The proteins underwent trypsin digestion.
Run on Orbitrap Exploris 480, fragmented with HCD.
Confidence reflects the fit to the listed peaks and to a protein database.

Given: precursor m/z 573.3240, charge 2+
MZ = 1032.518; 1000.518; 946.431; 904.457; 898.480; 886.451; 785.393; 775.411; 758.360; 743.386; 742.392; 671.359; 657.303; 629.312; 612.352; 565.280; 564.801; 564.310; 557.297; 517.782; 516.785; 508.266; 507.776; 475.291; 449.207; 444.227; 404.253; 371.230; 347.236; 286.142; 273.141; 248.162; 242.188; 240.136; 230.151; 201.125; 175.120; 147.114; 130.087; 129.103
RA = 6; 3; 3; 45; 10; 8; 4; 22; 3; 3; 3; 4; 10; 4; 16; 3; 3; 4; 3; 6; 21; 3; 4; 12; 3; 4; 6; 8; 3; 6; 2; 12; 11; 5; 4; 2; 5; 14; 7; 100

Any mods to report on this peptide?
No.

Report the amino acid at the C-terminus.
K (lysine).

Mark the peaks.
129.103 -> y1-18, 130.087 -> y1-17, 147.114 -> y1, 201.125 -> int VT, 230.151 -> y2-18, 242.188 -> b2, 248.162 -> y2, 347.236 -> y3, 371.230 -> b3, 404.253 -> y4, 475.291 -> y5, 507.776 -> y9-18^2, 508.266 -> y9-17^2, 516.785 -> y9^2, 564.310 -> prec-18^2, 612.352 -> y6, 671.359 -> b5, 742.392 -> b6, 775.411 -> y7, 886.451 -> y8-18, 898.480 -> b8, 904.457 -> y8

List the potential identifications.
LKEYHAGVTK
Certainty: almost certain, 99%
Close rivals: -

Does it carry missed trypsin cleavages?
1 missed: after K2.